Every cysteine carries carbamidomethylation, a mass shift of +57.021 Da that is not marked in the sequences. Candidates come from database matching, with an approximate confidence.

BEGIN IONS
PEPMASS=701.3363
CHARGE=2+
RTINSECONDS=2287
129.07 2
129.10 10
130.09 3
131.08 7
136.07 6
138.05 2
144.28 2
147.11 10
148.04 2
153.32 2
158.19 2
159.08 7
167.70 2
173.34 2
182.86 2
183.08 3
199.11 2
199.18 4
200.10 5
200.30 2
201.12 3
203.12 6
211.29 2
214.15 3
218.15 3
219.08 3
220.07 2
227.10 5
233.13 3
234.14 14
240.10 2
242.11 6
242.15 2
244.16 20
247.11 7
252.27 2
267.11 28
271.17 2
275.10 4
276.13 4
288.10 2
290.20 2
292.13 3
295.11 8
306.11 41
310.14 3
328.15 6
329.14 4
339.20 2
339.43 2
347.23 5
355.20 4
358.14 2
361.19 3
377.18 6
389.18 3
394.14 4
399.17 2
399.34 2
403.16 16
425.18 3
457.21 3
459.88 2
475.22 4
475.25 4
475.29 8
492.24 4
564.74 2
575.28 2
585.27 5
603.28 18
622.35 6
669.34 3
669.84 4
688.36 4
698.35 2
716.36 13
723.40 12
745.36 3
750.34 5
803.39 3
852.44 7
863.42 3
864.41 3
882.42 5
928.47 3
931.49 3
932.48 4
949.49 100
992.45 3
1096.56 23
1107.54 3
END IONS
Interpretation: SAM(ox)FPETFQISK - very high, 99%
Chemical formula: C63H96N14O20S
Theoretical neutral mass: 1400.6646 Da
Error: -4.7 ppm
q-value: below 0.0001
Residues the ladder does not order: S1-A2
Marked peaks:
- y1-H2O, 129.10
- y1-NH3, 130.09
- a2, 131.08
- y1, 147.11
- b2, 159.08
- internal PE-CO, 199.11
- internal IS, 201.12
- internal QI-CO, 214.15
- internal AM(ox), 219.08
- internal PE, 227.10
- y2, 234.14
- b3-CH4SO, 242.11
- internal QI, 242.15
- internal M(ox)F-CO, 267.11
- internal FQ, 276.13
- b3-H2O, 288.10
- internal M(ox)F, 295.11
- b3, 306.11
- internal PET-H2O, 310.14
- internal PET, 328.15
- y3, 347.23
- internal TFQ, 377.18
- b4-CH4SO, 389.18
- internal FPET, 475.22
- y8^2, 475.25
- y4, 475.29
- internal PETFQ, 603.28
- y5, 622.35
- parent-CH4SO^2, 669.34
- parent-CH4SO^2 isotope, 669.84
- internal PETFQI, 716.36
- y6, 723.40
- y7, 852.44
- y8-H2O, 931.49
- y8-NH3, 932.48
- y8, 949.49
- y9, 1096.56

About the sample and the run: The sample derives from Flavobacterium johnsoniae UW101. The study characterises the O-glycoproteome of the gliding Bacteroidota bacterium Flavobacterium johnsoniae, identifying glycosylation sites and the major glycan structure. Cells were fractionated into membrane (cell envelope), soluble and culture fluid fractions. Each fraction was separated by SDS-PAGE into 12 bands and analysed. Conditions of this sample: strain: UW101; extract: SDS-PAGE gel bands, trypsin digest. Enzyme: trypsin. Instrument for these spectra: Orbitrap Fusion Lumos.